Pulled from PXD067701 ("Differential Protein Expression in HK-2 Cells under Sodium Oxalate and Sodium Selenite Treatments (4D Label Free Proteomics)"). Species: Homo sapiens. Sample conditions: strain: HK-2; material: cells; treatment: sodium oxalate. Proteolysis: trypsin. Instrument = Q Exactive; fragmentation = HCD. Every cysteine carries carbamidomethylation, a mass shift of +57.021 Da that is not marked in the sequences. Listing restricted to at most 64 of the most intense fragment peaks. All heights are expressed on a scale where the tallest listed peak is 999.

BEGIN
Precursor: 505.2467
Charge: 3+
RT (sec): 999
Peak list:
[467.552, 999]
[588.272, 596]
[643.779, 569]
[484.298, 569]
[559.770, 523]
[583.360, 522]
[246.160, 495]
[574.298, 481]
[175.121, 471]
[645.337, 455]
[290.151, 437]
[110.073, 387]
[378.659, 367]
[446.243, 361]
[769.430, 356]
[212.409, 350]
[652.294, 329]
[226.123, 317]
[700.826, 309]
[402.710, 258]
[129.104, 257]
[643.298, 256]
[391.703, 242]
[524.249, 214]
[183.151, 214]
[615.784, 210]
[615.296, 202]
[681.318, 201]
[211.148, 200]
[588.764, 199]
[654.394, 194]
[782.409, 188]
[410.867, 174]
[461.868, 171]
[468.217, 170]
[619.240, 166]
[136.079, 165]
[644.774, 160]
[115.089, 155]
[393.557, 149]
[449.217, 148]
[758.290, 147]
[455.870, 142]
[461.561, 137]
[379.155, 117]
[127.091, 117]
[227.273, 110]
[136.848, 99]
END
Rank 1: LPQDYDHAQAEAR, probability 0.99
Modifications: none
Calculated mass: 1512.6957 Da
Explained intensity: 50%
Bond coverage: 10 of 12
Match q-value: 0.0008
Protein's organism: Homo sapiens
Termini: one end was not made by the enzyme
Labelled peaks: 467.55 [y12+++]; 588.27 [y10++]; 643.78 [y11-NH3++]; 246.16 [y2]; 574.30 [y5]; 175.12 [y1]; 645.34 [y6]; 110.07 [H immonium]; 446.24 [y4]; 652.29 [y11++]; 700.83 [y12++]; 643.30 [y11-H2O++]; 391.70 [y7++]; 183.15 [a2]; 211.15 [b2]; 782.41 [y7]; 619.24 [PQDYD internal]; 136.08 [Y immonium]; 449.22 [y8++]